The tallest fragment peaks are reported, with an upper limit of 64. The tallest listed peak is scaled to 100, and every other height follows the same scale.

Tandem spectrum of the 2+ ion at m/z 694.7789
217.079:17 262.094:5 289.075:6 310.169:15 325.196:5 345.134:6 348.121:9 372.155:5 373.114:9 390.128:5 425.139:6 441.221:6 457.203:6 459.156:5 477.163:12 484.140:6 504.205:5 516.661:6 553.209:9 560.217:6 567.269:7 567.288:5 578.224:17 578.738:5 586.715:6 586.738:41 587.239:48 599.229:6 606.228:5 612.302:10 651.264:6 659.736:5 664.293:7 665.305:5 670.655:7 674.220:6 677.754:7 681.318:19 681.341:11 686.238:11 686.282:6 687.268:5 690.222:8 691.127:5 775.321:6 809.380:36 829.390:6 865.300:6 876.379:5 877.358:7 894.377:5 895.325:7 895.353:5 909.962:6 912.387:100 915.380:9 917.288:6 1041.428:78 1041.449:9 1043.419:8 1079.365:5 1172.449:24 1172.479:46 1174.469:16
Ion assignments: y4 (567.269); y5 (681.318); y6 (809.380); y7 (912.387); y8 (1041.428); y9 (1172.479); y9^2+ (586.738); y10^2+ (651.264); b2 (217.079); b3 (348.121); b4 (477.163); b9 (1079.365); y5-17 (664.293); y7-18 (894.377); y7-17 (895.353); y9-17^2+ (578.224); b4-18 (459.156); b6-18 (690.222); y9^2+ iso1 (587.239)
Candidates, best first:
1. SEMECQNQEYK	very high
Theoretical neutral mass: 1387.5384 Da
Precursor mass error: +3.5 ppm

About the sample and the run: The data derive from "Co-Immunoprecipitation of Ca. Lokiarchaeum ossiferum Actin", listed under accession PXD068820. Species sampled: Candidatus Lokiarchaeum ossiferum. Sample details: material: formaldehyde-crosslinked cell lysate; treatment: anti-Lokiactin antibody pull-down; extract: immunoprecipitation, on-bead digest. Peptides were produced with trypsin as the protease. Instrument: timsTOF HT.